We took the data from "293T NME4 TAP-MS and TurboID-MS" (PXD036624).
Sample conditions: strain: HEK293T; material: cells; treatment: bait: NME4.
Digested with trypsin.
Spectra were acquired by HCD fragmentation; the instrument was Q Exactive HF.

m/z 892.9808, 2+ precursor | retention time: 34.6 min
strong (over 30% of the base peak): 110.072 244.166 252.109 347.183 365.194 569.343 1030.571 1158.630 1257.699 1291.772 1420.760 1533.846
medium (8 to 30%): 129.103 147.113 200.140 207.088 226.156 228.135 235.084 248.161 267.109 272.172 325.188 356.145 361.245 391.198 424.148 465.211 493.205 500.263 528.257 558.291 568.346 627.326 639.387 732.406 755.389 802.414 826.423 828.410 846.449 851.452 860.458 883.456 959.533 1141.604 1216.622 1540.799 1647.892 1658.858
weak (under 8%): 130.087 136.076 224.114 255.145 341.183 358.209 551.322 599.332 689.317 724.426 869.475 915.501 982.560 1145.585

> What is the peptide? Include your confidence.
HNIYVQAINYPTVPR
Confidence: secure
Alternative assignments: none found

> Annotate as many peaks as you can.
[(110.072, "immonium H"), (136.076, "immonium Y"), (200.140, "int NI-CO"), (224.114, "a2"), (228.135, "int NI"), (235.084, "b2-NH3"), (252.109, "b2"), (255.145, "y2-NH3"), (272.172, "y2"), (347.183, "b3-H2O"), (365.194, "b3"), (391.198, "int NIY"), (500.263, "a4"), (528.257, "b4"), (569.343, "y5"), (599.332, "a5"), (627.326, "b5"), (732.406, "y6"), (755.389, "b6"), (826.423, "b7"), (846.449, "y7"), (959.533, "y8"), (1030.571, "y9"), (1141.604, "y10-NH3"), (1158.630, "y10"), (1216.622, "b10"), (1257.699, "y11"), (1420.760, "y12"), (1533.846, "y13"), (1647.892, "y14")]

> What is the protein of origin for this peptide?
5-aminolevulinate synthase, non-specific, mitochondrial (ALAS1, P13196), residues 551 to 565.

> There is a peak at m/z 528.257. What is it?
Assignment for m/z 528.257: b4, i.e. the first 4 residues (HNIY), charge 1+.